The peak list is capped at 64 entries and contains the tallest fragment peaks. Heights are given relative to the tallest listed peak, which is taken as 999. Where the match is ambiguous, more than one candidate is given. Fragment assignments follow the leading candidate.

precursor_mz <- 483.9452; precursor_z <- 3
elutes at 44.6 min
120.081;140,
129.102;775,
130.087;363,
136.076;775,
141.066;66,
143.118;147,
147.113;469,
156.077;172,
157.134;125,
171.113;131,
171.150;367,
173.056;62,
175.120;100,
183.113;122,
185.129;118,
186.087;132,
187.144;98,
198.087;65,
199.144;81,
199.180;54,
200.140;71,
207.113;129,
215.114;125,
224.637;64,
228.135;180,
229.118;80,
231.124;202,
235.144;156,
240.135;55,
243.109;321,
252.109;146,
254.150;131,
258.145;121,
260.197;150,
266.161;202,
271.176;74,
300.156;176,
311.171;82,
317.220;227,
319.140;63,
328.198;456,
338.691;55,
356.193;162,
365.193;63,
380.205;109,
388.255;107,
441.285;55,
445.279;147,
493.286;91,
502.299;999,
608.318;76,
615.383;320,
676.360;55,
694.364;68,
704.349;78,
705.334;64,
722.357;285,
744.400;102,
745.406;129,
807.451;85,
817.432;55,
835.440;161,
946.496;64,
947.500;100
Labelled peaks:
m/z 147.113: y1 +K
m/z 260.197: y2 +L
m/z 317.220: y3 +G
m/z 388.255: y4 +A
m/z 445.279: y5 +G
m/z 502.299: y6 +G
m/z 615.383: y7 +I
m/z 266.161: b2 +KH
m/z 380.205: b3 +N
m/z 493.286: b4 +I
m/z 608.318: b5 +D
m/z 722.357: b7 +GG
m/z 835.440: b8 +L
m/z 129.102: y1-H2O
m/z 130.087: y1-NH3
m/z 704.349: b7-H2O
m/z 705.334: b7-NH3
m/z 817.432: b8-H2O
m/z 694.364: a7
m/z 807.451: a8
m/z 186.087: internal GGA
m/z 228.135: internal GGL
m/z 243.109: internal GGAG
m/z 365.193: internal HNI
Potential peptides:
1) KHNIDGGLIGGAGLK - 0.99
Chemical formula: C63H108N20O19
Calculated mass: 1448.8100 Da
Error: +2.6 ppm
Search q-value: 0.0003
Observed mass: 1448.814 Da
Order not shown by the fragments: K1-H2

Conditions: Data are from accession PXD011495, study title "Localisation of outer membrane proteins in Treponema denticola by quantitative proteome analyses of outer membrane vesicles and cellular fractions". Derived from Treponema denticola ATCC 35405. SDS-PAGE for 6 min, in-gel trypsin digestion, Orbitrap (Q Exactive) LC-MS/MS, label-free quantification with MaxQuant. The protease used was trypsin. The spectra come from Q Exactive, and fragmentation was by HCD.